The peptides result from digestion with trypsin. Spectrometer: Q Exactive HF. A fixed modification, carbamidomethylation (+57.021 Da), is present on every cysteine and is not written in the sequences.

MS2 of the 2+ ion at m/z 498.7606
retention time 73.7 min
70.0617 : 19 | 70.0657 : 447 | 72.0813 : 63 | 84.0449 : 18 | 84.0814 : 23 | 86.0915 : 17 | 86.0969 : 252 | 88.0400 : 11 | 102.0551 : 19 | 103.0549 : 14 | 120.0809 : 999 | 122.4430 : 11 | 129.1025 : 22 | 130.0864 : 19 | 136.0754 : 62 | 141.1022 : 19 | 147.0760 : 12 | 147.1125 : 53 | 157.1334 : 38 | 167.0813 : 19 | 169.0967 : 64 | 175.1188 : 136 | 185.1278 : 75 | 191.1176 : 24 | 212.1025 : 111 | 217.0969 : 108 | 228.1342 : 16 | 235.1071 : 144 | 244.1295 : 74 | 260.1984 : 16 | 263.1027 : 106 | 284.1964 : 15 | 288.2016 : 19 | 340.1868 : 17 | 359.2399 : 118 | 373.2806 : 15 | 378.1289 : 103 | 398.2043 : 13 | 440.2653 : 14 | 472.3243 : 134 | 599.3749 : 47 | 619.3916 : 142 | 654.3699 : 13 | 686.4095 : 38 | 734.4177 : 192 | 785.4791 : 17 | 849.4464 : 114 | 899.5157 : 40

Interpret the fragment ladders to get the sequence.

Precursor m/z 498.7606, charge 2+, neutral mass 995.507 Da.

y ions: C-terminus first, starting mass water plus a proton (19.018):
y1 175.1188: +156.1010 = R
y2 288.2016: +113.0828 = L/I
y3 359.2399: +71.0383 = A
y4 472.3243: +113.0844 = L/I
y5 619.3916: +147.0673 = F
y6 734.4177: +115.0261 = D
y7 849.4464: +115.0287 = D
Spacing between the final y ion and MH+: 147.07 = F

b series read N-terminus first; origin at a proton (1.007):
b2 263.1027: +262.0954 = tentatively D + F, or M + M, order unknown
b3 378.1289: +115.0262 = D

Calculated mass 995.508 Da; matched peptide FDDFIALR. Telling L from I takes more than these masses.

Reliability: high, 90%
Other possibilities: FDDFLALR (very low, 5%)
Interpreted peaks for the first candidate: {"imm. L/I": 86.0969, "imm. D": 88.0400, "imm. F": 120.0809, "internal IA-CO": 157.1334, "y1+": 175.1188, "internal IA": 185.1278, "a2+": 235.1071, "b2+": 263.1027, "y2+": 288.2016, "y3+": 359.2399, "b3+": 378.1289, "y4+": 472.3243, "y5+": 619.3916, "y6+": 734.4177, "y7+": 849.4464}